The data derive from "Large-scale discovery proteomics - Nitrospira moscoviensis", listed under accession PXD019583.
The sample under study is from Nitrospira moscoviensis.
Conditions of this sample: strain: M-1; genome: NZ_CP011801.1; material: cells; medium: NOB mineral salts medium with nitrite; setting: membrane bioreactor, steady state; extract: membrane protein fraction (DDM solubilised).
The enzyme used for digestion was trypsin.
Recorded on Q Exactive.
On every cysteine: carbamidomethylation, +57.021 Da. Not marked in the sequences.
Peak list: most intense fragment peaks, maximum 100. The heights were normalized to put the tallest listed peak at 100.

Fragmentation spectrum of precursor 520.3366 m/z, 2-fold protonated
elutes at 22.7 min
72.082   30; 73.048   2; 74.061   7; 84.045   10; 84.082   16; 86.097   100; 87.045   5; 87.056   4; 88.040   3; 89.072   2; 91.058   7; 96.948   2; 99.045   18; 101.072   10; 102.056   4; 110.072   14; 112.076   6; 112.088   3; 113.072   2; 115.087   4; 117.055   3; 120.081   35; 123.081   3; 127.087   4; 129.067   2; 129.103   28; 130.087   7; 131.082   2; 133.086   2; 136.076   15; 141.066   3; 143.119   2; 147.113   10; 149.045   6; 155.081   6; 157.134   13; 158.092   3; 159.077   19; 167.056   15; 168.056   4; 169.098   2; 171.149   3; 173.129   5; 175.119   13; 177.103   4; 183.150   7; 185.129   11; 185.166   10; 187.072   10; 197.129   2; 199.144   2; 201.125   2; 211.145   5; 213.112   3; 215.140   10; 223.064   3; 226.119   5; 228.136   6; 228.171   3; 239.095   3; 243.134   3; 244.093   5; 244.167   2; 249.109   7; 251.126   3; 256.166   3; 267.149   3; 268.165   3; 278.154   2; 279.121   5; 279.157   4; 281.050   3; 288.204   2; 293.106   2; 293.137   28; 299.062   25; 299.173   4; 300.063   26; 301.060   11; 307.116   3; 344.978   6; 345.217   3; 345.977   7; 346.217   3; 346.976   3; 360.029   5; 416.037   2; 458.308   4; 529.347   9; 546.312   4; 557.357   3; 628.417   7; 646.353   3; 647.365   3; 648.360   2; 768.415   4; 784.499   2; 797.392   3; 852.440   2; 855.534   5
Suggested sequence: LAAK[Formyl]VAGILR - 0.75
Marked peaks:
* 86.10 = L/I immonium
* 72.08 = V immonium
* 175.12 = y1
* 157.13 = a2
* 185.13 = b2
* 529.35 = y5
* 628.42 = y6
* 228.14 = internal VAG
* 299.17 = internal AAK[Formyl]
* 458.31 = y4
* 112.09 = R-NH3 immonium
* 256.17 = b3
* 228.17 = a3
* 158.09 = y1-NH3
* 288.20 = y2
* 784.50 = y7